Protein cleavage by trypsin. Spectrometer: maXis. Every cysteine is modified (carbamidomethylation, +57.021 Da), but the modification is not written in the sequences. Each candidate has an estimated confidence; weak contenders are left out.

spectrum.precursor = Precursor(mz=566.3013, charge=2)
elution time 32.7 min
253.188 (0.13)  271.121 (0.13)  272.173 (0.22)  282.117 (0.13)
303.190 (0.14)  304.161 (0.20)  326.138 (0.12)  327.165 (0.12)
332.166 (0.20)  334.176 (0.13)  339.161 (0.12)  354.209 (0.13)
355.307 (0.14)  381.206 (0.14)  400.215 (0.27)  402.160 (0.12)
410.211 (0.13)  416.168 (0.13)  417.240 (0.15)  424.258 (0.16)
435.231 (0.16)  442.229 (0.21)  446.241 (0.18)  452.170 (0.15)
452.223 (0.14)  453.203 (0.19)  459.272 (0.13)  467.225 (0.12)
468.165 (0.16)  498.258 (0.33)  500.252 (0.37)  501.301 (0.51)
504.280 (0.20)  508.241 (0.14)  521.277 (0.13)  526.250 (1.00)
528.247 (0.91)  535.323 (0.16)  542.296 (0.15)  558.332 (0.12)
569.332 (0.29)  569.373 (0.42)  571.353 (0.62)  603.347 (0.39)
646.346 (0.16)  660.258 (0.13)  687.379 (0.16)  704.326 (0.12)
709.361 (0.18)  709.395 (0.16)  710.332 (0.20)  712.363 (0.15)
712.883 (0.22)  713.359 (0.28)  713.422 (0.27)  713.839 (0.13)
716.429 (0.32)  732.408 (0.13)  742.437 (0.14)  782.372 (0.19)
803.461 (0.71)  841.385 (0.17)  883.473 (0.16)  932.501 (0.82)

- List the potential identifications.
  * AQESLVSLER (near certain, 99%)

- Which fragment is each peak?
  304.161 = y2, 400.215 = y3-17, 417.240 = y3, 504.280 = y4, 603.347 = y5, 716.429 = y6, 803.461 = y7, 932.501 = y8

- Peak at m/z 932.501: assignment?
  That peak, m/z 932.501, is y8: the last 8 residues (ESLVSLER), charge 1+.

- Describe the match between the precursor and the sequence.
  Expected m/z 566.3039; deviation -4.5 ppm.